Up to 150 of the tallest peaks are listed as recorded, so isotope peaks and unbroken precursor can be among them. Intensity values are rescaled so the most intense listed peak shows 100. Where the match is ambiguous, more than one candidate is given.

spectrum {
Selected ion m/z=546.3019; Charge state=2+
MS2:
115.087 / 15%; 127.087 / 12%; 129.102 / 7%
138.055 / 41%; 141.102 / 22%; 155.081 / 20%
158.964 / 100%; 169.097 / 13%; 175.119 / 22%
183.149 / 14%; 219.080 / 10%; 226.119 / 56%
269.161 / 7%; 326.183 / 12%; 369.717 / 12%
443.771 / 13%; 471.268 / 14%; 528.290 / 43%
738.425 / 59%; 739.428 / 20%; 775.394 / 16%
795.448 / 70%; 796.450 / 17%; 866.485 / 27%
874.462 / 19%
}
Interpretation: AGPAGPIGPAGAR, 99%
Modifications: none | Elemental formula: C47H78N16O14 | Monoisotopic mass: 1090.5883 Da | Matched intensity: 62% | Cleavages seen: 6 of 12 | Source protein: Collagen alpha-1(I) chain (Col1a1, P02454) | Position in protein: 1061-1073 | Protein's organism: Rattus norvegicus | Precursor neutral mass: 1090.589 Da | Specificity: one end was not made by the enzyme
Peak annotations:
m/z 795.448: y9
m/z 738.425: y8
m/z 226.119: b3
m/z 528.290: y6
m/z 866.485: y10
m/z 175.119: y1
m/z 141.102: int PA-CO
m/z 155.081: int GP
m/z 739.428: y8 M+1
m/z 796.450: y9 M+1
m/z 471.268: y5
m/z 169.097: int PA
m/z 127.087: int GP-CO
m/z 369.717: y8++

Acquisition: Species sampled: Rattus norvegicus. Sample details: method: nanoLC-MS/MS, data-dependent acquisition, label-free. Digestion was done with trypsin.